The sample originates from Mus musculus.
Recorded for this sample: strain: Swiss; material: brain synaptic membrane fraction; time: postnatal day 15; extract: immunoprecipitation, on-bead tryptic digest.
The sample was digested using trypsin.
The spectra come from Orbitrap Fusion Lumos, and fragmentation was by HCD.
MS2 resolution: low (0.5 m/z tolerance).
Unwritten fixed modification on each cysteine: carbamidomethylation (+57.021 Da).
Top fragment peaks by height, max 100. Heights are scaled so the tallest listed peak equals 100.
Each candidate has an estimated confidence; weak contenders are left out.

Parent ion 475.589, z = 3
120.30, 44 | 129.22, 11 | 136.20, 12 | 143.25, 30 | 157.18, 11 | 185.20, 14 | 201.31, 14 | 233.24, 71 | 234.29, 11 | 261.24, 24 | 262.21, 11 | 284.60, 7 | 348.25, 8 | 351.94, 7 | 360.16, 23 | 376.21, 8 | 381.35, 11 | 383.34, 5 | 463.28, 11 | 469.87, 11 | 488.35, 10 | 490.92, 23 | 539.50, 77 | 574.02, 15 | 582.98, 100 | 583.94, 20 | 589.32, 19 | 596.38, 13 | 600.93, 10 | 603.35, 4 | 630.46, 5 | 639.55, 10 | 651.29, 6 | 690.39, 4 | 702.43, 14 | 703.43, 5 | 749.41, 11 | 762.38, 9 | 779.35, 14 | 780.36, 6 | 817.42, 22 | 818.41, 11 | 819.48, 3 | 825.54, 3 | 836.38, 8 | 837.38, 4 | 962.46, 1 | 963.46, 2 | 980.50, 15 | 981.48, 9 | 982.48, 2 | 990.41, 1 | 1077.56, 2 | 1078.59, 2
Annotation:
m/z 360.16: y3 +KGR
m/z 488.35: y4 +Q
m/z 589.32: y5 +T
m/z 702.43: y6 +L
m/z 351.94: y6++
m/z 817.42: y7 +D
m/z 980.50: y8 +Y
m/z 490.92: y8++
m/z 1077.56: y9 +P
m/z 539.50: y9++
m/z 582.98: y10++ +S
m/z 639.55: y11++ +L
m/z 261.24: b2 +FL
m/z 348.25: b3 +S
m/z 836.38: b7
m/z 157.18: y1-H2O
m/z 574.02: y10-H2O++
m/z 630.46: y11-H2O++
m/z 233.24: a2
m/z 136.20: immonium Y
m/z 703.43: y6 iso1
m/z 837.38: b7 iso1
m/z 981.48: y8 iso1
m/z 1078.59: y9 iso1
Candidate: FLSPYDLTQKGR (very high)
PTMs: none
Elemental formula: C65H101N17O19
Theoretical neutral mass: 1423.7460 Da
Cleavages seen: 9 of 11
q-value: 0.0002
Precursor neutral mass: 1423.745 Da
Residues the ladder does not order: K10-R12